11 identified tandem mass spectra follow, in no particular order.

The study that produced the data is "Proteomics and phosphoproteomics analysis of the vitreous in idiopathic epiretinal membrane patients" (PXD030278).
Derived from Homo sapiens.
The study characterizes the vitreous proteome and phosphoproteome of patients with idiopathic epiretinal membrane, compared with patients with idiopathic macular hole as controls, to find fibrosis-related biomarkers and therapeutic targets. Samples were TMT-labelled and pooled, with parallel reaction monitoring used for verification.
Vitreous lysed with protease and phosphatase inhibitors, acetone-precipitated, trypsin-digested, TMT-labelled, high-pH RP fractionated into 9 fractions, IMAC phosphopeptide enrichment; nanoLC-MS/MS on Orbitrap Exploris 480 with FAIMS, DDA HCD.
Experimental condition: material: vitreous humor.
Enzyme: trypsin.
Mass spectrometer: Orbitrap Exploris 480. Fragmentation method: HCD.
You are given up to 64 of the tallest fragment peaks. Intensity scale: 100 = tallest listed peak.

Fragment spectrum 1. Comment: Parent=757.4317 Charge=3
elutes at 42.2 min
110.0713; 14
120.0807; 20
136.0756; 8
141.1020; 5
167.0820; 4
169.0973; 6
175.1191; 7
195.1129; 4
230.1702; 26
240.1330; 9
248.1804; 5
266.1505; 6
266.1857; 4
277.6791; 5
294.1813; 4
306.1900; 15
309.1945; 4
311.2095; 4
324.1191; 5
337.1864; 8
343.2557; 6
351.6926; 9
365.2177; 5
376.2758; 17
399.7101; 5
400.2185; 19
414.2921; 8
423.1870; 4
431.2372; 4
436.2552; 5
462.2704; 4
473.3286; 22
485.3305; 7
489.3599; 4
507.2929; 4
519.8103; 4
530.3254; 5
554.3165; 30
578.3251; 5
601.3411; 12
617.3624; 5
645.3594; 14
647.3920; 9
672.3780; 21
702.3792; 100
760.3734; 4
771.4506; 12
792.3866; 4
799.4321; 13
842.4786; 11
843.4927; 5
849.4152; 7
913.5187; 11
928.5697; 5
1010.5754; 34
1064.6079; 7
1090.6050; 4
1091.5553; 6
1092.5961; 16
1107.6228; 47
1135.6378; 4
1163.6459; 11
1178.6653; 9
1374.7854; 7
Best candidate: (+229.16)-LAAC(+57.02)GPPPVAPPAAVAAVAGGAR
Assignment confidence: good
Peak labels: 702.38 (b5) | 1107.62 (y13) | 1010.58 (y12) | 554.32 (y13++) | 230.17 (tag ion) | 672.38 (y8) | 1092.60 (b9) | 645.36 (b4) | 799.43 (b6) | 771.45 (y9) | 601.34 (y7) | 1163.65 (b10) | 842.48 (y10) | 913.52 (y11) | 1178.67 (y14) | 240.13 (int(PAA)) | 414.29 (b2) | 337.19 (int(APPA)) | 1064.61 (a9) | 1374.79 (y16) | 175.12 (y1) | 485.33 (b3) | 169.10 (int(AP)) | 343.26 (b1) | 266.15 (int(APP)) | 141.10 (int(AP-CO)) | 365.22 (int(PPVA)) | 436.26 (int(PPAAV)) | 617.36 (a4) | 195.11 (int(PP)) | 462.27 (int(PPPVA)) | 1135.64 (prec++) | 431.24 (y5) | 1090.61 (y13-NH3) | 294.18 (int(PPV)) | 507.29 (int(PPAAVA))

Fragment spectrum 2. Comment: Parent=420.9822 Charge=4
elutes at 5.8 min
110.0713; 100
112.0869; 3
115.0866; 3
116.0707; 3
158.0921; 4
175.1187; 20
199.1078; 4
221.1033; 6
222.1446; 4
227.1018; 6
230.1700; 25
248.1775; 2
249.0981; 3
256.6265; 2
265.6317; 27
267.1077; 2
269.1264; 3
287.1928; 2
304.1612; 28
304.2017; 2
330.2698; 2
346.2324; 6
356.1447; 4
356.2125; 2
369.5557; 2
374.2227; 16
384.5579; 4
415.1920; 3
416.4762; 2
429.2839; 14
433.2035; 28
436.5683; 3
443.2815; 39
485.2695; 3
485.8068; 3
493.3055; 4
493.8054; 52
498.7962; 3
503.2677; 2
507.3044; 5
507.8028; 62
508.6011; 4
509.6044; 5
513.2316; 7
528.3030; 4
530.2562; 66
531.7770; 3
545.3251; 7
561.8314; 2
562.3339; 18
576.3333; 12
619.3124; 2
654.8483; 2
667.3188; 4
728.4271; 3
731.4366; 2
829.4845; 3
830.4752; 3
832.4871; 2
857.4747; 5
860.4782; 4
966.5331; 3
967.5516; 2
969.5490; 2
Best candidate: (+229.16)-GSPGK(+229.16)EHPEER
Assignment confidence: firm
Peak labels: 110.07 (imm(H)) | 530.26 (y4) | 507.80 (b6++) | 443.28 (b5++) | 433.20 (y3) | 304.16 (y2) | 265.63 (y4++) | 230.17 (tag ion) | 175.12 (y1) | 374.22 (b2) | 576.33 (b7++) | 513.23 (y4-NH3) | 227.10 (int(PE)) | 346.23 (a2) | 667.32 (y5) | 356.14 (int(PEE)) | 199.11 (int(PE-CO)) | 158.09 (y1-NH3) | 528.30 (b4) | 384.56 (b7+++) | 415.19 (y3-H2O) | 436.57 (y9+++) | 498.80 (b6-H2O++) | 249.10 (int(EH-H2O)) | 112.09 (imm(R-NH3)) | 287.19 (b1) | 267.11 (int(EH)) | 256.63 (y4-H2O++) | 356.21 (b2-H2O) | 416.48 (prec-H2O++++)

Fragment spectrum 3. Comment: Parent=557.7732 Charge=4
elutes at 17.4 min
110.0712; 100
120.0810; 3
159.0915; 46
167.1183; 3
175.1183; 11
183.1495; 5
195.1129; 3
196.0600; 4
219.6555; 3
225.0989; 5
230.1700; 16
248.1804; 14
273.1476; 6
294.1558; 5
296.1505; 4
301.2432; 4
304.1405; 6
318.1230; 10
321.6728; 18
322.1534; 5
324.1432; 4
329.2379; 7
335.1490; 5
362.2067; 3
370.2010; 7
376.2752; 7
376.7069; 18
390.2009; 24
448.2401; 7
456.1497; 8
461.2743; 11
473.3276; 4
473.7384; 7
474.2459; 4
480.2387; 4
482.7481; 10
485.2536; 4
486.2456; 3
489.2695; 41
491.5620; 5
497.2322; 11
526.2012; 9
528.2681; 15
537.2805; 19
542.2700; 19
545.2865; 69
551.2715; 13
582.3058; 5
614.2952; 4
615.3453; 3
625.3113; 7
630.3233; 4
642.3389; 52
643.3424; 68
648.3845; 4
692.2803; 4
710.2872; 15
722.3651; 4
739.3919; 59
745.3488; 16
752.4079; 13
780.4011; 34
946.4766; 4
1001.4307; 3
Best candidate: (+229.16)-C(+57.02)VPGHPSHWSDPPPIC(+57.02)R
Assignment confidence: firm
Peak labels: 110.07 (imm(H)) | 545.29 (y4) | 643.34 (b4) | 739.39 (y6) | 642.34 (y5) | 159.09 (imm(W)) | 489.27 (b2) | 780.40 (b5) | 390.20 (b1) | 542.27 (b8-H2O++) | 321.67 (y5++) | 230.17 (tag ion) | 745.35 (b11++) | 710.29 (int(PSHWSD)) | 752.41 (a5) | 551.27 (b8++) | 461.27 (a2) | 175.12 (y1) | 497.23 (b11+++) | 482.75 (b7++) | 318.12 (y2-NH3) | 526.20 (int(HWSD)) | 625.31 (y5-NH3) | 370.20 (y6++) | 473.74 (b7-H2O++) | 304.14 (int(HPS-H2O)) | 273.15 (y4++) | 322.15 (int(HPS)) | 335.15 (y2) | 225.10 (int(SH)) | 722.37 (y6-NH3) | 946.48 (b7-H2O) | 296.15 (int(HW-CO)) | 324.14 (int(HW)) | 167.12 (int(PP-CO)) | 195.11 (int(PP)) | 362.21 (a1) | 615.35 (a4)

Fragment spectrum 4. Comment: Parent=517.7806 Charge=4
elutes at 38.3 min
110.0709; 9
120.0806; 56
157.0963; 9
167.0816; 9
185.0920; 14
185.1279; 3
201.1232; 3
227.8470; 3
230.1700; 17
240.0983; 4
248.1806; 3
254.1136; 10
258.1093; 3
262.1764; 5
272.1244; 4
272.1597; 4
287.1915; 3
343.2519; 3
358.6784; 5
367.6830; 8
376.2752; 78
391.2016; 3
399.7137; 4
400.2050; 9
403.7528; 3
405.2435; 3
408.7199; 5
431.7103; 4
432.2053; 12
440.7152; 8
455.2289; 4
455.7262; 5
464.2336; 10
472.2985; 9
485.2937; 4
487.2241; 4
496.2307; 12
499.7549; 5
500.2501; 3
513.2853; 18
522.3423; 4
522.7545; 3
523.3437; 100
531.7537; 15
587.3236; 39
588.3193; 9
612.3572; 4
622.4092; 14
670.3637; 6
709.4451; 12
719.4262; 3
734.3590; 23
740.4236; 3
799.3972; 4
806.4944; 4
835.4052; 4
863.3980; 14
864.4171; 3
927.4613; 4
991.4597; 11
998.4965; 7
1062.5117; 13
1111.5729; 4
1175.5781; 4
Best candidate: (+229.16)-LEDM(+15.99)EQALSPSVFK(+229.16)
Assignment confidence: firm
Peak labels: 523.34 (y2) | 376.28 (y1) | 120.08 (imm(F)) | 587.32 (b3) | 734.36 (b4) | 513.29 (prec-H2O++++) | 230.17 (tag ion) | 622.41 (y3) | 185.09 (int(SP)) | 863.40 (b5) | 1062.51 (b7) | 709.45 (y4) | 991.46 (b6) | 254.11 (int(SPS-H2O)) | 472.30 (b2) | 167.08 (int(SP-H2O)) | 157.10 (int(SP-CO)) | 998.50 (b7-CH4SO) | 670.36 (b4-CH4SO) | 262.18 (y2++) | 927.46 (b6-CH4SO) | 240.10 (int(EQ-H2O)) | 272.12 (int(SPS)) | 806.49 (y5) | 835.41 (a5) | 1175.58 (b8) | 272.16 (int(ALS)) | 799.40 (b5-CH4SO) | 343.25 (b1) | 258.11 (int(EQ)) | 403.75 (y5++) | 185.13 (int(AL)) | 201.12 (int(LS))

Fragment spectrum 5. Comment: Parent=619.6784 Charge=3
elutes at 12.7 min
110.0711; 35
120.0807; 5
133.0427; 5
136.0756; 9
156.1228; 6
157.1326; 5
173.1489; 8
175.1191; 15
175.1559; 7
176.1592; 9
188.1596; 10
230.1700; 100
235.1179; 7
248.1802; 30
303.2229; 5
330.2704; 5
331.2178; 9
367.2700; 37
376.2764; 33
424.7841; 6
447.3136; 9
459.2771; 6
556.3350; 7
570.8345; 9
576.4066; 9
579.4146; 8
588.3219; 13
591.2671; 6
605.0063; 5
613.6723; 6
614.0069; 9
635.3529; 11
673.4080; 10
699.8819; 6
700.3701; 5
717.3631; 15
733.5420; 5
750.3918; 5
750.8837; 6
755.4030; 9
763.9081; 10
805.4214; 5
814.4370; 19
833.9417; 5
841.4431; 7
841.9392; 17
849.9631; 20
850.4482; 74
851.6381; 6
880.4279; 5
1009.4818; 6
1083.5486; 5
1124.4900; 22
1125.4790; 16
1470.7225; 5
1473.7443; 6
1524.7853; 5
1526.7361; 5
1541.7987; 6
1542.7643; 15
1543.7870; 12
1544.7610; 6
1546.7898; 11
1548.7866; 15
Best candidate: (+229.16)-TQEEYEDK(+229.16)K(+229.16)
Assignment confidence: firm
Peak labels: 230.17 (tag ion) | 367.27 (y2++) | 376.28 (y1) | 1124.49 (b7) | 717.36 (b4) | 588.32 (b3) | 635.35 (y6++) | 763.91 (y8++) | 614.01 (prec-NH3+++) | 331.22 (b1) | 136.08 (imm(Y)) | 755.40 (y8-NH3++) | 570.83 (y5++) | 459.28 (b2) | 699.88 (y7++) | 1009.48 (b6) | 424.78 (y3++) | 613.67 (prec-H2O+++) | 880.43 (b5) | 303.22 (a1) | 733.54 (y2)

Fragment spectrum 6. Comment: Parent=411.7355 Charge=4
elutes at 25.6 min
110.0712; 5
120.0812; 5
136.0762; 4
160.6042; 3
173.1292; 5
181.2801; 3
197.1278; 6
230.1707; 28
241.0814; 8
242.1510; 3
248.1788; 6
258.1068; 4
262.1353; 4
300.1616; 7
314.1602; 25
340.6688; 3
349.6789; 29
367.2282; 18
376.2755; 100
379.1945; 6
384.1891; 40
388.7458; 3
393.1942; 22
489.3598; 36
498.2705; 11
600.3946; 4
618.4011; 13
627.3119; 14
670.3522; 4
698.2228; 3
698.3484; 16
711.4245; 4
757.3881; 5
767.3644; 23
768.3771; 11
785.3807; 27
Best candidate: (+229.16)-HMEASLQELK(+229.16)
Assignment confidence: firm
Peak labels: 376.28 (y1) | 384.19 (b5-H2O++) | 489.36 (y2) | 349.68 (b4++) | 230.17 (tag ion) | 785.38 (b5) | 314.16 (b3++) | 767.36 (b5-H2O) | 393.19 (b5++) | 367.23 (b1) | 698.35 (b4) | 627.31 (b3) | 618.40 (y3) | 498.27 (b2) | 110.07 (imm(H)) | 757.39 (a5) | 600.39 (y3-H2O) | 670.35 (a4) | 258.11 (int(QE)) | 340.67 (b4-H2O++) | 242.15 (int(LQ))

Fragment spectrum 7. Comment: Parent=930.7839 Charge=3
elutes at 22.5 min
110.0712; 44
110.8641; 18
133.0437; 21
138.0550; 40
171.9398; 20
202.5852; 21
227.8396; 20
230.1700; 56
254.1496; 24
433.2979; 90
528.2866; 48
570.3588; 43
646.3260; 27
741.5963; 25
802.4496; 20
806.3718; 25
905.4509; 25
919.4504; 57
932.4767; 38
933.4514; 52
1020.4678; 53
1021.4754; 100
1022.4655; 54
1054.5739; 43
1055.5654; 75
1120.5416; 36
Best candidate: (+229.16)-GQSGSC(+57.02)VDVNEC(+57.02)LTPGVC(+57.02)AHGK(+229.16)
Assignment confidence: good
Peak labels: 433.30 (y2) | 230.17 (tag ion) | 1020.47 (b8) | 110.07 (imm(H)) | 1054.57 (y8) | 570.36 (y3) | 806.37 (b6) | 254.15 (int(PGV)) | 133.04 (imm(C(cam)))

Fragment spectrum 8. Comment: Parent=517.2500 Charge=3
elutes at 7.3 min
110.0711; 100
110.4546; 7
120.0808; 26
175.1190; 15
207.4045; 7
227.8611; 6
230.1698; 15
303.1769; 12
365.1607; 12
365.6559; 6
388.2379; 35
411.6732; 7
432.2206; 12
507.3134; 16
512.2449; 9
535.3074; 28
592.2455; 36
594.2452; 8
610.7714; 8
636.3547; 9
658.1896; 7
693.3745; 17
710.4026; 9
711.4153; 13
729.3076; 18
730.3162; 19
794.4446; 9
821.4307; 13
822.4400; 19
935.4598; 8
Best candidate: (+229.16)-TGFTGQHC(+57.02)EQR
Assignment confidence: firm
Peak labels: 110.07 (imm(H)) | 592.25 (y4) | 388.24 (b2) | 535.31 (b3) | 120.08 (imm(F)) | 729.31 (y5) | 693.37 (b5) | 507.31 (a3) | 230.17 (tag ion) | 175.12 (y1) | 821.43 (b6) | 432.22 (y3) | 303.18 (y2) | 365.16 (y5++) | 636.35 (b4)

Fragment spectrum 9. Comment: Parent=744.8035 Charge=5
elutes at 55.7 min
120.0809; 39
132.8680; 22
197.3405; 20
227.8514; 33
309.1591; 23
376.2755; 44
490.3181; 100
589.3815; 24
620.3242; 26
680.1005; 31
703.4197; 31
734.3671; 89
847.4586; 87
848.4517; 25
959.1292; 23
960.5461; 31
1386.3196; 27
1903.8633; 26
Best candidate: (+229.16)-DQFNLIVFSTEATQWRPSLVPASAENVNK(+229.16)
Assignment confidence: good
Peak labels: 490.32 (y2) | 734.37 (b4) | 847.46 (b5) | 376.28 (y1) | 120.08 (imm(F)) | 960.55 (b6) | 703.42 (y4) | 620.32 (b3) | 589.38 (y3)

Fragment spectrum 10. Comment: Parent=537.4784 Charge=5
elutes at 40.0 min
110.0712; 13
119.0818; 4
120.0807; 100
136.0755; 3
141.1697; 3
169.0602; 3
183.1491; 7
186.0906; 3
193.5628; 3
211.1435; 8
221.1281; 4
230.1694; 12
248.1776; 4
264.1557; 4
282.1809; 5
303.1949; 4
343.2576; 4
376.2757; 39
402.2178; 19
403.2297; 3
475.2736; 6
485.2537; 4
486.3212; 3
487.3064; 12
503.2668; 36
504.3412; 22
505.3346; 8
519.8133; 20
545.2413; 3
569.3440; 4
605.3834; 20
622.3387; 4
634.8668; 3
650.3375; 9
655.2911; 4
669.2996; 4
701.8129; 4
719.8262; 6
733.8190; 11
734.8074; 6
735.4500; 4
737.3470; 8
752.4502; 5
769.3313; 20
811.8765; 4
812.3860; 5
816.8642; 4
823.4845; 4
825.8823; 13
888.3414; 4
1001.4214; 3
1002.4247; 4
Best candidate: (+229.16)-GDTFSC(+57.02)M(+15.99)VGHEALPLAFTQK(+229.16)
Assignment confidence: firm
Peak labels: 120.08 (imm(F)) | 376.28 (y1) | 503.27 (b3) | 504.34 (y2) | 605.38 (y3) | 769.33 (b12++) | 402.22 (b2) | 110.07 (imm(H)) | 825.88 (b13++) | 230.17 (tag ion) | 487.31 (y2-NH3) | 733.82 (b11++) | 650.34 (b4) | 211.14 (int(LP)) | 183.15 (int(LP-CO)) | 475.27 (a3) | 282.18 (int(ALP)) | 752.45 (y4) | 485.25 (b3-H2O) | 823.48 (y5) | 622.34 (a4) | 303.19 (y3++) | 669.30 (b10++) | 816.86 (b13-H2O++) | 486.32 (y2-H2O)

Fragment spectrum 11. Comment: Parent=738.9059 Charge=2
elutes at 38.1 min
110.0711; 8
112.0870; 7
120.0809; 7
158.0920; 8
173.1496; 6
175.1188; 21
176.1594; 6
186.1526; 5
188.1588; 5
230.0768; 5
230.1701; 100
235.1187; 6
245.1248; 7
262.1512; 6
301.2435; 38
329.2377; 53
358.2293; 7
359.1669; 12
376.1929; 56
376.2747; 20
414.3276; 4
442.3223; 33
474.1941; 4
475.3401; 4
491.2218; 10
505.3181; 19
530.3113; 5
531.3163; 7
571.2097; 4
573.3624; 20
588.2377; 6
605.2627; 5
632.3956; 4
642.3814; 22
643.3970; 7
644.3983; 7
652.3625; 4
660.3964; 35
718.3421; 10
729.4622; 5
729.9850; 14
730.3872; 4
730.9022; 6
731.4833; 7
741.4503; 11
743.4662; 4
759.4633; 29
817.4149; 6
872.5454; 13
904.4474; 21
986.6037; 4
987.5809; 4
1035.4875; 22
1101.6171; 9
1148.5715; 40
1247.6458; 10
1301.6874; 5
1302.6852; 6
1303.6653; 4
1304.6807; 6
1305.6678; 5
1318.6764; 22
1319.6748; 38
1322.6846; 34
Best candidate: (+229.16)-VLMSVLNDNSR
Assignment confidence: firm
Peak labels: 230.17 (tag ion) | 376.19 (y3) | 329.24 (b1) | 1148.57 (y10) | 301.24 (a1) | 660.40 (b4) | 442.32 (b2) | 759.46 (b5) | 642.38 (b4-H2O) | 1035.49 (y9) | 175.12 (y1) | 904.45 (y8) | 573.36 (b3) | 872.55 (b6) | 359.17 (y3-NH3) | 741.45 (b5-H2O) | 718.34 (y6) | 491.22 (y4) | 1101.62 (b8) | 158.09 (y1-NH3) | 245.12 (y2-NH3) | 112.09 (imm(R-NH3)) | 262.15 (y2) | 817.41 (y7) | 588.24 (y5-NH3) | 1302.69 (b10) | 605.26 (y5) | 230.08 (int(ND)) | 474.19 (y4-NH3) | 632.40 (a4) | 414.33 (a2) | 730.39 (prec-NH3++)